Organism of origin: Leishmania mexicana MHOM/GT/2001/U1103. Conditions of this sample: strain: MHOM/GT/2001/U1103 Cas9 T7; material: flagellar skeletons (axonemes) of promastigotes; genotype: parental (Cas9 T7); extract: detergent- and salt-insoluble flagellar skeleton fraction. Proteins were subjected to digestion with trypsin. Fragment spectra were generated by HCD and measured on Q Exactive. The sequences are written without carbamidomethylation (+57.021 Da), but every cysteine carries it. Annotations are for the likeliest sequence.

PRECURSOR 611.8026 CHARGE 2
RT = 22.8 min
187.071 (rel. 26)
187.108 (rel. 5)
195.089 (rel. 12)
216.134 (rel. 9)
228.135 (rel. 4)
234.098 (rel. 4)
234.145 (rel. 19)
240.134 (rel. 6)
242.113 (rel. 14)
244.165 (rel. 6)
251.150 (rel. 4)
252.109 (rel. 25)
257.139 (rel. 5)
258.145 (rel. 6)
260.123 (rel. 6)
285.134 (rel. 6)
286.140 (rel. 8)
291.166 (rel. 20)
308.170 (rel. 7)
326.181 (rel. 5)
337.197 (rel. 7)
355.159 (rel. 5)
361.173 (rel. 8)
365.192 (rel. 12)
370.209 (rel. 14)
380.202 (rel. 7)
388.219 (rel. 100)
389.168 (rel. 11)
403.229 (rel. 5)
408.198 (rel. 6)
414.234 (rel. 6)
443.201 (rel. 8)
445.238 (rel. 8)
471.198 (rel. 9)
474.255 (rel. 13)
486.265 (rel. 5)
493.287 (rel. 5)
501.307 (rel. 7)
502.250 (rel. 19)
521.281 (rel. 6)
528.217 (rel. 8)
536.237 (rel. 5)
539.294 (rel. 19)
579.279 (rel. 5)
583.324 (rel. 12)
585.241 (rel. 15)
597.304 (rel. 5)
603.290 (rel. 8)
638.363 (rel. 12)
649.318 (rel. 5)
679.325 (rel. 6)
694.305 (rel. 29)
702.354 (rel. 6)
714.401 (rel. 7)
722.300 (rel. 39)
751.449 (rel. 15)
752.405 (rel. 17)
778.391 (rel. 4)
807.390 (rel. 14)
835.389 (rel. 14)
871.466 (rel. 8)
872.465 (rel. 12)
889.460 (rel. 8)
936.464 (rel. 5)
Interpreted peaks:
* 234.15 = y2 +SK
* 291.17 = y3 +G
* 388.22 = y4 +P
* 501.31 = y5 +L
* 638.36 = y6 +H
* 752.41 = y8 +GG
* 889.46 = y9 +H
* 445.24 = y9^2+
* 187.07 = b2 +DA
* 471.20 = b4 +FH
* 528.22 = b5 +G
* 585.24 = b6 +G
* 722.30 = b7 +H
* 835.39 = b8 +L
* 216.13 = y2-H2O
* 370.21 = y4-H2O
* 443.20 = a4
* 694.31 = a7
* 807.39 = a8
* 603.29 = prec-NH3^2+
* 195.09 = internal HG
* 242.11 = internal PGS
* 251.15 = internal HL
* 252.11 = internal HGG
* 257.14 = internal FH-CO
* 285.13 = internal FH
* 308.17 = internal GHL
* 365.19 = internal GGHL
* 389.17 = internal HGGH
Candidates, best first:
  DAFHGGHLPGSK (confidence 0.99)
Modifications: none
Elemental formula: C54H79N17O16
Mass error: +1.3 ppm
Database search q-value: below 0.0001
Protein: Adenylate kinase (LMXM_23_1690, E9AWG6)
Species: Leishmania mexicana
Residues whose order the peaks leave open: D1-A2, S11-K12